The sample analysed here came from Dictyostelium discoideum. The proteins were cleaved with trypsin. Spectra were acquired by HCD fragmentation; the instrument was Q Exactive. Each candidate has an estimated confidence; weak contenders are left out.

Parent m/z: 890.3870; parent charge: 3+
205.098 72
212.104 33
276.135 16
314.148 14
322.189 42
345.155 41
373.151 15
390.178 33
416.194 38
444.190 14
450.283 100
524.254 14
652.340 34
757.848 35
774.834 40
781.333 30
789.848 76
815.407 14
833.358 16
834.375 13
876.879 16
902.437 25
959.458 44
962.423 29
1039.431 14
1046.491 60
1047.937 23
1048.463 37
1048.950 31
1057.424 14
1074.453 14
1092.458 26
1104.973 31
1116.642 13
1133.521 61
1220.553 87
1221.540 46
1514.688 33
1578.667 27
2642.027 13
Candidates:
1. FGANANGNGNSSPNM(ox)SSSGSYSDFRK (99%)
Theoretical neutral mass: 2668.1208 Da
Precursor error: +6.9 ppm
Explained intensity: 71%
Backbone bonds with an ion: 17 of 25
Protein: PH domain-containing protein DDB_G0275795 (DDB_G0275795, Q1ZXL0)
Organism: Dictyostelium discoideum
Measured neutral mass: 2668.139 Da
Peak assignments:
  450.28 y3 +FRK
  652.34 y5 +SD
  815.41 y6 +Y
  902.44 y7 +S
  959.46 y8 +G
  1046.49 y9 +S
  1133.52 y10 +S
  1220.55 y11 +S
  1578.67 y14 +PNM(ox)
  789.85 y14 2+
  833.36 y15 2+ +S
  876.88 y16 2+ +S
  962.42 y18 2+ +GN
  1047.94 y20 2+ +GN
  1104.97 y21 2+ +N
  205.10 b2 +FG
  276.14 b3 +A
  390.18 b4 +N
  1514.69 y14-CH4SO
  757.85 y14-CH4SO 2+
  781.33 y14-NH3 2+
  1039.43 y20-NH3 2+
  373.15 b4-NH3
  444.19 b5-NH3
  212.10 int. PN
  314.15 int. GANA